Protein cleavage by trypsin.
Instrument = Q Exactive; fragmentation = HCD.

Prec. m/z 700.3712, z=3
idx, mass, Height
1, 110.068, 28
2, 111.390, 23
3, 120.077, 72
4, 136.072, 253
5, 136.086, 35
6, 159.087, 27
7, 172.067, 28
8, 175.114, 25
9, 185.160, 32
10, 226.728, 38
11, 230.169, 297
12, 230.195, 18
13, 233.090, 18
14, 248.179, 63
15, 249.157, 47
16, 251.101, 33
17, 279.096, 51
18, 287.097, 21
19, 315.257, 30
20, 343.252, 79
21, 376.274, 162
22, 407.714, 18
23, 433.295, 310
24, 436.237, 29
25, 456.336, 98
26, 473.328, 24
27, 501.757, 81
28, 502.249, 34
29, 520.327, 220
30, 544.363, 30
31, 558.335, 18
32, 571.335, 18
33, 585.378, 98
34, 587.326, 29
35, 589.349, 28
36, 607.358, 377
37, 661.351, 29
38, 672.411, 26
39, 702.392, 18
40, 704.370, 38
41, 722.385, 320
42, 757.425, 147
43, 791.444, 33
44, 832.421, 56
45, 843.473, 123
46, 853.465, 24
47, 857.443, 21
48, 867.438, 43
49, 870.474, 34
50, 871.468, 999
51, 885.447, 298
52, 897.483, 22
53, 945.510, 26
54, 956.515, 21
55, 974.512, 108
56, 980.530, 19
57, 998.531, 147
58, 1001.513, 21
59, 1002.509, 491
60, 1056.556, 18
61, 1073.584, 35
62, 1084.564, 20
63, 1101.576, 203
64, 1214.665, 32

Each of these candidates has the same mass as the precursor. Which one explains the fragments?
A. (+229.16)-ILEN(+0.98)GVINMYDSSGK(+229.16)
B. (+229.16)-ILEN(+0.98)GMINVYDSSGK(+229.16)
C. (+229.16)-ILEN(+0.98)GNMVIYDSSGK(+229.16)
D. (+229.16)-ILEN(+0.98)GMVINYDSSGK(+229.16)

Best fit: C
Match counts for b and y ions: 11 for A, 11 for B, 15 for C and 11 for D.

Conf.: 95%
Ion assignments:
* 871.468 = b6
* 1002.509 = b7
* 607.358 = y4
* 722.385 = y5
* 433.295 = y2
* 885.447 = y6
* 230.169 = cleaved tag
* 520.327 = y3
* 1101.576 = b8
* 376.274 = y1
* 757.425 = b5
* 998.531 = y7
* 843.473 = a6
* 974.512 = a7
* 585.378 = b3
* 456.336 = b2
* 343.252 = b1
* 279.096 = internal YD
* 867.438 = y6-H2O
* 704.370 = y5-H2O
* 1073.584 = a8
* 251.101 = internal YD-CO
* 1214.665 = b9
* 315.257 = a1
* 172.067 = internal GN
* 589.349 = y4-H2O
* 853.465 = b6-H2O
* 287.097 = internal N(+0.98)GN